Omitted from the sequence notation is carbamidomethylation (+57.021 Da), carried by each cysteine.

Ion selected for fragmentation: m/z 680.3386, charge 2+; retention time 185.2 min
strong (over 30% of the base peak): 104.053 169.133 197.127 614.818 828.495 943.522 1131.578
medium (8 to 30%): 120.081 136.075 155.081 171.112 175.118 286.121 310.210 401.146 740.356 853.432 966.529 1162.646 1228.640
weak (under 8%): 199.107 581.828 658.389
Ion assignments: 614.818 y11(2+) | 1131.578 y10 | 104.053 immonium M | 943.522 y8 | 828.495 y7 | 175.118 y1 | 286.121 b3 | 401.146 PGMD internal | 171.112 GL internal | 155.081 PG internal | 1228.640 y11 | 658.389 y5
Putative peptide: MPGMDGLQLLER (confidence 99%)
Theoretical neutral mass: 1358.6686 Da | Precursor error: -4.4 ppm | Cleavages seen: 7 of 11 | Protein's organism: Pseudomonas putida | Measured neutral mass: 1358.663 Da | Stretches of unproven order: G6-L7, Q8-E11

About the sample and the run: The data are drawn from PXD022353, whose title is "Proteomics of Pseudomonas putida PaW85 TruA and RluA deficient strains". The sample derives from Pseudomonas putida KT2440. The proteins had been digested by trypsin. Measurements were performed with LTQ Orbitrap XL as the instrument.